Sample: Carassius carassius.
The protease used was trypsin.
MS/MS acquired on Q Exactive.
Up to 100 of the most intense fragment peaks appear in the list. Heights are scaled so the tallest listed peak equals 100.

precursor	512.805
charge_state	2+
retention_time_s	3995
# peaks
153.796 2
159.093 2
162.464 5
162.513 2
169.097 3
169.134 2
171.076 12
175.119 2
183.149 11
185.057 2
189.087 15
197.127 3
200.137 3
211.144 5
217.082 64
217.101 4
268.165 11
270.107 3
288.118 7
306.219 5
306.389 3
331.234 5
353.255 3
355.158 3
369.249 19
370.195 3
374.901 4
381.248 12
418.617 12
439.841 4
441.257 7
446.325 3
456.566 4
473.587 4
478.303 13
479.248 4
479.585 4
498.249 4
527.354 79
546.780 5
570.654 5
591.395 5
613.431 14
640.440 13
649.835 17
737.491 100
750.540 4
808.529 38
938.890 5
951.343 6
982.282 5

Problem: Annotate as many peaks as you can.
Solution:
y(7) 737.491
y(5) 527.354
b(2) 217.082
y(8) 808.529
y(7) 2+ 369.249
a(2) 189.087
internal PLPVA 478.303
y(6) 640.440
internal LPVA 381.248
internal PL-CO 183.149
internal PVA 268.165
b(3) 288.118
internal PL 211.144
y(3) 331.234
internal AP 169.097
internal PV 197.127
b(3)-H2O 270.107
internal PV-CO 169.134

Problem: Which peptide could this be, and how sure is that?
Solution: {"TDAPLPVALK": "confident"}

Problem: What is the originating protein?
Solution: Rootletin isoform X1 (crocc, A0A6P6PJ96, Carassius auratus), residues 1473 to 1482.

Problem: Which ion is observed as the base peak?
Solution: At m/z 737.491: y(7), corresponding to the last 7 residues (PLPVALK), charge 1+.